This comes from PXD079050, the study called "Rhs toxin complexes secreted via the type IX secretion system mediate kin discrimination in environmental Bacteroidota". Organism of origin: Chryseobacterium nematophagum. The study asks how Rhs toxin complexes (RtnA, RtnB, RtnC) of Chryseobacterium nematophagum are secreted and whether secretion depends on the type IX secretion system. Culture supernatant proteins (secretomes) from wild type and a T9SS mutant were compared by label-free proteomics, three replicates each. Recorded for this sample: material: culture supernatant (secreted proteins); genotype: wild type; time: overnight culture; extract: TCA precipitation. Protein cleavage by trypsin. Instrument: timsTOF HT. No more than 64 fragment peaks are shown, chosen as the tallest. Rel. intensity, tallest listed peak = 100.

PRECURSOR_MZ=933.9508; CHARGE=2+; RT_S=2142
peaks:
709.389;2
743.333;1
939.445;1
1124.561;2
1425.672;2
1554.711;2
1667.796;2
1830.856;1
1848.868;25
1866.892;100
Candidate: QAIEWDGKDDFGSTVAK (90%)
Mods: none
Elemental formula: C82H123N21O29
Cleavages seen: 6 of 16
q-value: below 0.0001
Observed mass: 1865.887 Da
Assigned peaks: 709.389 -> y7 | 743.333 -> b6 | 939.445 -> y9 | 1124.561 -> y11 | 1425.672 -> y13 | 1554.711 -> y14 | 1667.796 -> y15 | 1866.892 -> prec